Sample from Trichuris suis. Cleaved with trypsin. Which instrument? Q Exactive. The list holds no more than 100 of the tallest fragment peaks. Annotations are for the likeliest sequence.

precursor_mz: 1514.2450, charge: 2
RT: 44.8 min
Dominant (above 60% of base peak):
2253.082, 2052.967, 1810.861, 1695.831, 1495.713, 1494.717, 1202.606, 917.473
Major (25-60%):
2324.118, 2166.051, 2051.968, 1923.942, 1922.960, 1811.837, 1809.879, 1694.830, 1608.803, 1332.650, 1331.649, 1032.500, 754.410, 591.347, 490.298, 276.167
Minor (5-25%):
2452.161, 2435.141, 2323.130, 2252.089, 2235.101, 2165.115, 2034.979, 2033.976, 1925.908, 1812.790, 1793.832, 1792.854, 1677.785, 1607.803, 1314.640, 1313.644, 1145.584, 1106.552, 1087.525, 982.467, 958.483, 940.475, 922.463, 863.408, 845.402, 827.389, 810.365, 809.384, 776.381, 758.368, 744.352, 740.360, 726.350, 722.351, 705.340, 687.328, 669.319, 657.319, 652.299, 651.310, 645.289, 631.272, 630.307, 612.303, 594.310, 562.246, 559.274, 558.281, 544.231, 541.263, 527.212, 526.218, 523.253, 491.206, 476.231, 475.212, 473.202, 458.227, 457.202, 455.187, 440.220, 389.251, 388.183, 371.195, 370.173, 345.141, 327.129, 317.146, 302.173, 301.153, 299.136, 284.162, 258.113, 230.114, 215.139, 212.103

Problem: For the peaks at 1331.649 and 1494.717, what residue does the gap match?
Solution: The distance between the peaks is 163.068, which fits the residue mass of tyrosine (Y), 163.063.

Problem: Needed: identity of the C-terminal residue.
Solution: Arginine (R).

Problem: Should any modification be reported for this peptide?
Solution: No modification to report.

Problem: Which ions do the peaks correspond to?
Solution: y2+ +TR 276.167, y3+ +I 389.251, y4+ +T 490.298, y5+ +T 591.347, y6+ +Y 754.410, y7+ +Y 917.473, y8+ +D 1032.500, y9+ +I 1145.584, y10+ +G 1202.606, y11+ +E 1331.649, y12+ +Y 1494.717, y13+ +L 1607.803, y14+ +S 1694.830, y16+ +ID 1922.960, y17+ +E 2051.968, y19+ +SI 2252.089, y20+ +A 2323.130, b2+ +TL 215.139, b3+ +S 302.173, b5+ +SS 476.231, b7+ +TQ 705.340, b8+ +A 776.381, b9+ +S 863.408, y11-H2O+ 1313.644, y14-NH3+ 1677.785, y17-H2O+ 2033.976, y17-NH3+ 2034.979, b3-H2O+ 284.162, b4-H2O+ 371.195, b5-H2O+ 458.227, b6-H2O+ 559.274, b7-H2O+ 687.328, b8-H2O+ 758.368, b9-H2O+ 845.402, b10-H2O+ 958.483, b11-H2O+ 1087.525, internal TQ-H2O 212.103, internal TQ 230.114, internal STQ-H2O 299.136, internal TQA 301.153, internal STQ 317.146, internal STQA 388.183, y11-H2O+ 13C 1314.640, y11+ 13C 1332.650, y12+ 13C 1495.713, y13+ 13C 1608.803, y14+ 13C 1695.831

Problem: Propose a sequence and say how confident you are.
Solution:
1. TLSSSTQASIEIDSLYEGIDYYTTITR	0.99

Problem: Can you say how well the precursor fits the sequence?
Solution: +4.8 ppm, based on a calculated m/z of 1514.2377.

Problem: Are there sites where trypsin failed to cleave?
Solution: The peptide contains none.

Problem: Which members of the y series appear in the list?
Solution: y2, y3, y4, y5, y6, y7, y8, y9, y10, y11, y12, y13, y14, y16, y17, y19 and y20.

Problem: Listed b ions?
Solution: b2, b3, b5, b7, b8 and b9.